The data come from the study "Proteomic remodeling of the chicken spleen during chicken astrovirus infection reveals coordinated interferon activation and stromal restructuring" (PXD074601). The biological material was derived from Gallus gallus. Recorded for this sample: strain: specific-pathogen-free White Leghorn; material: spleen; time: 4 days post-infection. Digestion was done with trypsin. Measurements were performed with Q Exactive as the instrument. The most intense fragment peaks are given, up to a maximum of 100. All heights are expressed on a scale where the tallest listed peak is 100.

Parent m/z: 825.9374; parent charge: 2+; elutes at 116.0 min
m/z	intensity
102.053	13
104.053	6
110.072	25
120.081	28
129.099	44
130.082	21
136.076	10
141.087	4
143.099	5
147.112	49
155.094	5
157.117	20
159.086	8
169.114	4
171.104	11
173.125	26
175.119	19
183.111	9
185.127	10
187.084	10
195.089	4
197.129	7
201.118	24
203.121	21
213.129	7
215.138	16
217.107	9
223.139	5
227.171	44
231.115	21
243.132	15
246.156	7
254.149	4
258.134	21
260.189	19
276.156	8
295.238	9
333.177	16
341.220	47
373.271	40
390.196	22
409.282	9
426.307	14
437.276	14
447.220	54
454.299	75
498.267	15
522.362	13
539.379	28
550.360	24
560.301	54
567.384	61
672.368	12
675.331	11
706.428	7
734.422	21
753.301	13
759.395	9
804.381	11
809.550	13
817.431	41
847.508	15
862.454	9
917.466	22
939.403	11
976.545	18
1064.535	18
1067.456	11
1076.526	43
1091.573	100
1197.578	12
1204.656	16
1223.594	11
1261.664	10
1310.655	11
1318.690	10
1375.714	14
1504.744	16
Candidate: RYTLSILEDIGGGEK, probability 99%
PTMs: none
Molecular formula: C72H119N19O25
Calculated monoisotopic mass: 1649.8625 Da
Precursor error: -1.3 ppm
Share of listed intensity explained: 34%
Backbone bonds with an ion: 9 of 14
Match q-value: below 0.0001
From protein: Lymphocyte cytosolic protein 1 (LCP1, A0A8V0XLM7)
Position in protein: 537-551
Organism: Gallus gallus
Neutral mass: 1649.860 Da
Stretches of unproven order: R1-I6
Fragment annotation: 136.076 = Imm-Y; 147.112 = y1; 276.156 = y2; 333.177 = y3; 390.196 = y4; 447.220 = y5; 560.301 = y6; 675.331 = y7; 706.428 = a6; 734.422 = b6; 804.381 = y8; 817.431 = prec-NH3++; 847.508 = b7; 917.466 = y9; 976.545 = b8; 1091.573 = b9; 1204.656 = b10; 1261.664 = b11; 1318.690 = b12; 1375.714 = b13; 1504.744 = b14